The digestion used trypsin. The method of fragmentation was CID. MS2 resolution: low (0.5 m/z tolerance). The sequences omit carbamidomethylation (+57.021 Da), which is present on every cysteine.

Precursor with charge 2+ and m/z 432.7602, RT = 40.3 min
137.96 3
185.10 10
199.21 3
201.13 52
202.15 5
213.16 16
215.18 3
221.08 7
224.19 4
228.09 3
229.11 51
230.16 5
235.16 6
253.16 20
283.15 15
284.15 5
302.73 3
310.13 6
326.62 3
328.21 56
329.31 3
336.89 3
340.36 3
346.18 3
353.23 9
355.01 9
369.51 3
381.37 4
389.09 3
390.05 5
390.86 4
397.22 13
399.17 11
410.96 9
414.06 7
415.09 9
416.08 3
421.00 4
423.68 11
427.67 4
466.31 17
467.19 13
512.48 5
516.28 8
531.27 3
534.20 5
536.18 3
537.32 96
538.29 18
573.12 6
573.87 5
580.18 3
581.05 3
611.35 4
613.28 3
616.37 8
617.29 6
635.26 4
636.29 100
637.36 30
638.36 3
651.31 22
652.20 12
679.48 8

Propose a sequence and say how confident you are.
DLVAIEAK(+6.02), probability 98%

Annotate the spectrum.
ion	m/z
a2	201.13
y2	224.19
b2	229.11
b3-H2O	310.13
b3	328.21
y3	353.23
b4	399.17
precursor-H2O++	423.68
y4	466.31
y5	537.32
y5 13C	538.29
y6	636.29
y6 13C	637.36

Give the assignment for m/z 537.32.
The peak at m/z 537.32 is y5: the last 5 residues (AIEAK), charge 1+.

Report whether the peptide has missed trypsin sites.
Missed sites: 0.